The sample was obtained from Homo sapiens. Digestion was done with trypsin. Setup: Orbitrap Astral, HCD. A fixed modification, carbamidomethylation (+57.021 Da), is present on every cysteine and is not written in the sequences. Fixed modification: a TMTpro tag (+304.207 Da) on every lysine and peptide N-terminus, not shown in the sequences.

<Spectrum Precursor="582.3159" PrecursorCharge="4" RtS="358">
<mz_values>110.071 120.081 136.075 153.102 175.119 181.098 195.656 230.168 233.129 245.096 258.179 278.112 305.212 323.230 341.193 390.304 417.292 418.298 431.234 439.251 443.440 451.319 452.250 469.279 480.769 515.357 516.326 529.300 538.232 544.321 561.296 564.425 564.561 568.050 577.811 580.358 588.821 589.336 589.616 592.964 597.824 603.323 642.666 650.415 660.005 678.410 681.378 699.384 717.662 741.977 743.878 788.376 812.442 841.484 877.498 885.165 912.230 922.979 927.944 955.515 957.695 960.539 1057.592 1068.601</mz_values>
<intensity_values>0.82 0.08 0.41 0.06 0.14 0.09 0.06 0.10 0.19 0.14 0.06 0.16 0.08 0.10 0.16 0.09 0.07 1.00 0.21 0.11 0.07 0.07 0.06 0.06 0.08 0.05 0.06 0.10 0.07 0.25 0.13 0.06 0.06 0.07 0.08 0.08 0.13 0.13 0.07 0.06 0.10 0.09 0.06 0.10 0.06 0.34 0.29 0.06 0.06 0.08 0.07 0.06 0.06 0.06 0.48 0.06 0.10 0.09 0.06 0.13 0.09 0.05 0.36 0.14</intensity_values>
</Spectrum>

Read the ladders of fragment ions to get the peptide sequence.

The precursor sits at m/z 582.3159 with charge 4+, so the neutral mass is 2325.234 Da.

y ladder, starting at 19.018 for water plus a proton, read from the C-terminus:
y1 175.119: +156.101 = R
y3 431.234: +256.115 = perhaps Q + Q
y4 544.321: +113.087 = L/I
y5 681.378: +137.057 = H
y7 877.498: +196.120 = a gap, perhaps P + V
Delta (MH+ - last y): 1448.74 = a gap of unknown composition

b ladder (N-terminus first), start = proton (1.007):
b1 418.298: +417.291 = L/I with the terminal +304.21
b2 515.357: +97.059 = P
b3 678.410: +163.053 = Y
b4 841.484: +163.074 = Y
b5 955.515: +114.031 = N
b6 1068.601: +113.086 = L/I

The complement of y 877.498 lies 381.15 from b 1068.601: a gap of unknown composition

Sequence with mass gaps: LPYYNL(381.15 Da)(196.120 Da)HL(256.115 Da)R. L stands for leucine or isoleucine, which have the same mass.

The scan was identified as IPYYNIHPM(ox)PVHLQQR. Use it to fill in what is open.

HPM(ox) weighs 381.147, for the gap of 381.15.
PV weighs 196.121, for the gap of 196.120.
QQ weighs 256.117, for the gap of 256.115.
The peptide's calculated mass is 2325.238 Da.

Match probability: 99%
Peak identities:
175.119: y1
431.234: y3
544.321: y4
681.378: y5
341.193: y5^2
877.498: y7
439.251: y7^2
561.296: y9^2
418.298: b1
515.357: b2
678.410: b3
841.484: b4
955.515: b5
1068.601: b6
960.539: y8-64
1057.592: y9-64
529.300: y9-64^2
390.304: a1
650.415: a3
577.811: parent-18^4
245.096: int(PM(ox))
278.112: int(YN)
538.232: int(PYYN)
788.376: int(PYYNIH)
110.071: immonium H
136.075: immonium Y
305.212: whole tag